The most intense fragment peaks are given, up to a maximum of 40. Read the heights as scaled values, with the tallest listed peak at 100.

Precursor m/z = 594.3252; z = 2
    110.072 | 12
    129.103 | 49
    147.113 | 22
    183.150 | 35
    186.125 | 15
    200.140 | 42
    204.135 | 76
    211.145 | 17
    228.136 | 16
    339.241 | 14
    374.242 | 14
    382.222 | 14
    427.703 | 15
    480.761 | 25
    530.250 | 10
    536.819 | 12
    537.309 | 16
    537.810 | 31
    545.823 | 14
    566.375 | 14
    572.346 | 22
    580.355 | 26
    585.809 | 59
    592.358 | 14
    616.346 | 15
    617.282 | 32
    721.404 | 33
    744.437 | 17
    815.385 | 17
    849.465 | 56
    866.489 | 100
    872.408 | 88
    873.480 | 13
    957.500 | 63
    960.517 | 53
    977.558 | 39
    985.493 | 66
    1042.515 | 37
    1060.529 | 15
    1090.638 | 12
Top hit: NLSEKENVVR (very strong)
Mods: none
Chemical formula: C49H86N16O18
Calculated monoisotopic mass: 1186.6306 Da
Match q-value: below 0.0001
Protein match: ATP-dependent helicase/nuclease subunit A (addA, A0A8S0XXK1)
Residues: 896-905
Protein's organism: Acididesulfobacillus acetoxydans
Observed mass: 1186.636 Da
What each peak is: 585.809 -> p-NH3++, 960.517 -> y8, 200.140 -> a2, 480.761 -> y8++, 744.437 -> y6, 815.385 -> b7, 537.309 -> y9++, 228.136 -> b2, 616.346 -> y5, 873.480 -> y7
Likely co-fragmented peptide: RQNMSPTGIGK, charge 2, m/z 594.81; its peaks: 147.113 -> y1, 204.135 -> y2, 374.242 -> y4, 530.250 -> b4, 572.346 -> y6, 617.282 -> b5, 872.408 -> b8, 985.493 -> b9, 1042.515 -> b10

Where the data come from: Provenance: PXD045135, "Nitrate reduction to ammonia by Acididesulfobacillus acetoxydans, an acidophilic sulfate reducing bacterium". The material is from Acididesulfobacillus acetoxydans. The sample: strain: DSM 29876; material: cells; medium: anoxic basal medium with glycerol and yeast extract; time: mid-exponential phase; treatment: sulfate as electron acceptor (20 mM sulfate). Enzymatic digestion was performed using trypsin. Acquisition details: instrument Orbitrap Exploris 480, fragmentation HCD.